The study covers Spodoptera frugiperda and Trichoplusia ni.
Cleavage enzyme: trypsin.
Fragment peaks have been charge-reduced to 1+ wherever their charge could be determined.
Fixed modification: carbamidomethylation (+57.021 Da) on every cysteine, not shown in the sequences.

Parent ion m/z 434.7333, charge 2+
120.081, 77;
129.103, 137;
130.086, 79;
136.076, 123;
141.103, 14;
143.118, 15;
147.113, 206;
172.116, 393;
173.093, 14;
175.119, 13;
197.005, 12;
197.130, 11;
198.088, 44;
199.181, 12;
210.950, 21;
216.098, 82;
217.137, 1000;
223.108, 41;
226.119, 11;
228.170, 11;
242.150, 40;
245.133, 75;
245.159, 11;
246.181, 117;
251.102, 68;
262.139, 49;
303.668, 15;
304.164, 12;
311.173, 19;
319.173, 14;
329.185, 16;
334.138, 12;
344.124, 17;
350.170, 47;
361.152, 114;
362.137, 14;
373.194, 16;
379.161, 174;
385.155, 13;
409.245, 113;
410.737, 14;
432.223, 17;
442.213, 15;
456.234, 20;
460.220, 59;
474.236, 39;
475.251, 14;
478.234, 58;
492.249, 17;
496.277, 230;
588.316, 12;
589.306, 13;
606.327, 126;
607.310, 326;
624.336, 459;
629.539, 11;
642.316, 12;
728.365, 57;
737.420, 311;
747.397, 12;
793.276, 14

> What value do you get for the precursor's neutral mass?
Multiplying (m/z − 1.00728) by 2 gives a neutral mass of 867.452 Da.

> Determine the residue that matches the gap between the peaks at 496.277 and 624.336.
Spacing 128.059 -> glutamine (Q), residue mass 128.059.

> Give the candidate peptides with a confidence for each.
MIQSYVK
Assignment confidence: confident, 99%
Could also be: -

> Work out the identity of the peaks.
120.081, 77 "n/a";
129.103, 137 "y1-H2O";
130.086, 79 "y1-NH3";
136.076, 123 "Y immonium";
141.103, 14 "n/a";
143.118, 15 "n/a";
147.113, 206 "y1";
172.116, 393 "n/a";
173.093, 14 "n/a";
175.119, 13 "n/a";
197.005, 12 "n/a";
197.130, 11 "n/a";
198.088, 44 "internal QS-H2O";
199.181, 12 "n/a";
210.950, 21 "n/a";
216.098, 82 "internal QS";
217.137, 1000 "a2";
223.108, 41 "internal SY-CO";
226.119, 11 "n/a";
228.170, 11 "y2-H2O";
242.150, 40 "internal IQ";
245.133, 75 "b2";
245.159, 11 "n/a";
246.181, 117 "y2";
251.102, 68 "internal SY";
262.139, 49 "n/a";
303.668, 15 "y5-H2O^2";
304.164, 12 "n/a";
311.173, 19 "internal IQS-H2O";
319.173, 14 "n/a";
329.185, 16 "internal IQS";
334.138, 12 "n/a";
344.124, 17 "n/a";
350.170, 47 "internal SYV";
361.152, 114 "internal QSY-H2O";
362.137, 14 "n/a";
373.194, 16 "b3";
379.161, 174 "internal QSY";
385.155, 13 "n/a";
409.245, 113 "y3";
410.737, 14 "n/a";
432.223, 17 "n/a";
442.213, 15 "b4-H2O";
456.234, 20 "n/a";
460.220, 59 "b4";
474.236, 39 "n/a";
475.251, 14 "n/a";
478.234, 58 "internal QSYV";
492.249, 17 "internal IQSY";
496.277, 230 "y4";
588.316, 12 "n/a";
589.306, 13 "n/a";
606.327, 126 "y5-H2O";
607.310, 326 "y5-NH3";
624.336, 459 "y5";
629.539, 11 "n/a";
642.316, 12 "n/a";
728.365, 57 "n/a";
737.420, 311 "y6";
747.397, 12 "n/a";
793.276, 14 "n/a"

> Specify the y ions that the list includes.
y1, y2, y3, y4, y5 and y6.

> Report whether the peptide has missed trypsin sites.
No missed sites.